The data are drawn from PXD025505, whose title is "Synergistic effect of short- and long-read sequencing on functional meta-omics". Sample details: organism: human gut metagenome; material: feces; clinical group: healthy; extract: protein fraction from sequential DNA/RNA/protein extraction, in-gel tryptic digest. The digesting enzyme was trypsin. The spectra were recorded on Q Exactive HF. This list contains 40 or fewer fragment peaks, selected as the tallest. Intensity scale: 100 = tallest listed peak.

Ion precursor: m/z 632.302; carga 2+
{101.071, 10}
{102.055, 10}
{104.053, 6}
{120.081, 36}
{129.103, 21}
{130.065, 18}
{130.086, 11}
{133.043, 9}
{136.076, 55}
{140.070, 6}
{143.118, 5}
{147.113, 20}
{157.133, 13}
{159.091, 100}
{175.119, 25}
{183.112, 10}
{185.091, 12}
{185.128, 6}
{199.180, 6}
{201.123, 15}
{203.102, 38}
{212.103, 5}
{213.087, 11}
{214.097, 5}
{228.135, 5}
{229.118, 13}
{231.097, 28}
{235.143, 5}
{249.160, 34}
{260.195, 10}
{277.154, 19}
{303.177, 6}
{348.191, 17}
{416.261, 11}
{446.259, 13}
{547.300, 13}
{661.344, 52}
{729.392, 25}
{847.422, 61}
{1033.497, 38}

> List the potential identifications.
TEWWNMLQR, 99%

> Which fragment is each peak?
101.071  Q immonium
102.055  E immonium
104.053  M immonium
159.091  W immonium
175.119  y1
203.102  a2
213.087  b2-18
231.097  b2
303.177  y2
416.261  y3
547.300  y4
661.344  y5
847.422  y6
1033.497  y7

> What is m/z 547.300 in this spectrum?
It is y4 at m/z 547.300: the last 4 residues (MLQR), charge 1+.

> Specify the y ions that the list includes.
y1, y2, y3, y4, y5, y6 and y7.

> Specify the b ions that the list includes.
b2.

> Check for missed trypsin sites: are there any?
It has none.